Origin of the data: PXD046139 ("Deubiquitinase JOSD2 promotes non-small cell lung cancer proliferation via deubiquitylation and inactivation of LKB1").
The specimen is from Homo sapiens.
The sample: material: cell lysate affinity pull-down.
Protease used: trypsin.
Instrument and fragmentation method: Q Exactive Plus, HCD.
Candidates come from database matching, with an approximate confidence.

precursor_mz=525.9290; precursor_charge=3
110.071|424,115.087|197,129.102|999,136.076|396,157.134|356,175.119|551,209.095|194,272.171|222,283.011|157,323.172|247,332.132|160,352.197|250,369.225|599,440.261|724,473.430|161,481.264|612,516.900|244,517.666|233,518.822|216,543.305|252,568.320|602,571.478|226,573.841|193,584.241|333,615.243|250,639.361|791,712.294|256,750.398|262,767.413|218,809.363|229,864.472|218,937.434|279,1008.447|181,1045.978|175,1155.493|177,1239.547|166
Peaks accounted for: 175.119 (y1 +R); 272.171 (y2 +P); 369.225 (y3 +P); 440.261 (y4 +A); 568.320 (y5 +Q); 639.361 (y6 +A); 767.413 (y7 +Q); 864.472 (y8 +P); 481.264 (y9++ +P); 615.243 (b6); 712.294 (b7 +P); 809.363 (b8 +P); 1008.447 (b10 +QA); 352.197 (y3-NH3); 750.398 (y7-NH3); 323.172 (int(PPQ)); 584.241 (int(PMEEP))
Potential peptides:
#1 AGPMEEPPQAQAPPR	highly likely, 90%
Mods: none | Monoisotopic mass: 1574.7511 Da | Precursor error: +8.9 ppm | Backbone bonds with an ion: 9 of 14 | Source protein: Drebrin (DBN1, Q16643) | Protein positions: 398-412 | Termini: one end was not made by the enzyme | Order not fixed by the main ion series: A1-E6